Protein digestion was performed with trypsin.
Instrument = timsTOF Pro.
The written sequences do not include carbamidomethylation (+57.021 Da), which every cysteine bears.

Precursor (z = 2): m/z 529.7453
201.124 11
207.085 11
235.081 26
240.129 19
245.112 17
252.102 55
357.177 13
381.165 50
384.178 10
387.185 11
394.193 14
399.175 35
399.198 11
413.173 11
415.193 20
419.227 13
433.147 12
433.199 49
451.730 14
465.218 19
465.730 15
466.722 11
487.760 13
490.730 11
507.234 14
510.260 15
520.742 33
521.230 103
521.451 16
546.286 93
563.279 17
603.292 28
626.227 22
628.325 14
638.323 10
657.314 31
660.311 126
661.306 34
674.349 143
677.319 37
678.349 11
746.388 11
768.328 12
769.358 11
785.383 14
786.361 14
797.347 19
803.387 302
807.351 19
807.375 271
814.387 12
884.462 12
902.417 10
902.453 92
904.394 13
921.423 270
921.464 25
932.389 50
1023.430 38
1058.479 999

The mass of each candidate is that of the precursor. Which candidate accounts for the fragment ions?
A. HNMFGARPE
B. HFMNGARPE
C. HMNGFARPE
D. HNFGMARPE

Option D.

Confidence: 0.99
Peak identities: [(235.08, "b2-NH3"), (245.11, "y2"), (381.17, "b3-H2O"), (399.18, "b3"), (520.74, "precursor-H2O++"), (521.23, "precursor-NH3++"), (603.29, "y5"), (660.31, "y6"), (797.35, "b7-NH3"), (807.38, "y7"), (814.39, "b7"), (904.39, "y8-NH3"), (921.42, "y8"), (1058.48, "precursor")]